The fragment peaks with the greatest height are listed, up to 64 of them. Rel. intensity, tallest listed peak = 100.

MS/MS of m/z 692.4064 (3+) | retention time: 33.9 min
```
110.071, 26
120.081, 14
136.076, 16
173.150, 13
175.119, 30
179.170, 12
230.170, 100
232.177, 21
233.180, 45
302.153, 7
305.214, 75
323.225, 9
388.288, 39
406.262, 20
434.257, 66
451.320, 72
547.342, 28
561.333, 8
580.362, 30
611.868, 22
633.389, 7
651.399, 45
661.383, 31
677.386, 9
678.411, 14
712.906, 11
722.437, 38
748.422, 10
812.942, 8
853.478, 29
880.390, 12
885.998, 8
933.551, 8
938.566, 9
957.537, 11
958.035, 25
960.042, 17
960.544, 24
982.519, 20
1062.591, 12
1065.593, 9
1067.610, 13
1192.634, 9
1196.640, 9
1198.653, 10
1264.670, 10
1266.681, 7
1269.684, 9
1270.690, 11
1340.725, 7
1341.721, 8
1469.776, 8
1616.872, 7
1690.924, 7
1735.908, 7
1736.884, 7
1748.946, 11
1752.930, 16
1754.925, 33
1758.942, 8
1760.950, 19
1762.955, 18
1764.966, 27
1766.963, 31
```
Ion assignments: 451.32 [y1 +K[+304.2071]], 580.36 [y2 +E], 651.40 [y3 +A], 722.44 [y4 +A], 853.48 [y5 +M], 982.52 [y6 +E], 434.26 [b1 +[+304.2071]-E], 547.34 [b2 +L], 661.38 [b3 +N], 611.87 [b5^2 +K[+304.2071]E], 677.39 [b6^2 +M], 712.91 [b7^2 +A], 748.42 [b8^2 +A], 812.94 [b9^2 +E], 406.26 [a1], 633.39 [a3], 305.21 [intact tag]
Proposed sequence: [+304.2071]-ELNK[+304.2071]EMAAEK[+304.2071], 0.99
Calculated mass: 2074.1914 Da | Bond coverage: 9 of 9 | Protein match: Ribosome-binding protein 1 (RRBP1, Q9P2E9) | Neutral mass: 2074.197 Da

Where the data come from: In terms of species, the sample is from Homo sapiens. Sample details: strain: LNCaP; material: nuclear lysate. Digestion enzyme: trypsin. Instrument: Orbitrap Exploris 480, HCD.